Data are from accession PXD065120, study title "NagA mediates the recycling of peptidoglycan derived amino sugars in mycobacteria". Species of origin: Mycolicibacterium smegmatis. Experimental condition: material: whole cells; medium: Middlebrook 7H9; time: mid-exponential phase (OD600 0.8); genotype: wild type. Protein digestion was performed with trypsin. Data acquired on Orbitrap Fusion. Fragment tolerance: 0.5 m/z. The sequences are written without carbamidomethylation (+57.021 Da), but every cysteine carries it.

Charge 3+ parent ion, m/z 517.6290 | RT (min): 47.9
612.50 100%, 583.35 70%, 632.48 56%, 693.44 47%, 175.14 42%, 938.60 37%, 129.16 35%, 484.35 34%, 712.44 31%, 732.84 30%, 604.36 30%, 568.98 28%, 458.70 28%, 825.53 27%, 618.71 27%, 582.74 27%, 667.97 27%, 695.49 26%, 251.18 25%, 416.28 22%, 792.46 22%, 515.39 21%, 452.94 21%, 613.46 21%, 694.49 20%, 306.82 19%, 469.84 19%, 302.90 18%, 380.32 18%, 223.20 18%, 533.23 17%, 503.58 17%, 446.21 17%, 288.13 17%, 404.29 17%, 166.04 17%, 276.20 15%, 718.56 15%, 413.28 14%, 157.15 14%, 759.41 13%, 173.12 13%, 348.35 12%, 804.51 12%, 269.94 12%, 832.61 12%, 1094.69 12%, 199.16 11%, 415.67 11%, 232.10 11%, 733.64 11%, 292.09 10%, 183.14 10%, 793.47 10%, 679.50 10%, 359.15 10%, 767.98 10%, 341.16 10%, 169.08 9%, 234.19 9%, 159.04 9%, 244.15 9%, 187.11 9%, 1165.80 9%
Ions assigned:
* 129.16 = y1-H2O
* 223.20 = a2
* 251.18 = b2
* 306.82 = y5 2+
* 380.32 = y6 2+
* 416.28 = y3
* 515.39 = y4
* 612.50 = y5
* 613.46 = y5 M+1
* 693.44 = b6
* 694.49 = b6 M+1
* 759.41 = y6
* 792.46 = b7
* 793.47 = b7 M+1
Peptide matches:
  IHLDDVVM[Oxidation]PVLRK [99%]
Modifications: oxidation on M8 | Molecular formula: C69H119N19O19S | Theoretical neutral mass: 1549.8650 Da | Precursor error: +0.1 ppm | Matched intensity: 29% | Backbone bonds with an ion: 6 of 12 | Measured neutral mass: 1549.865 Da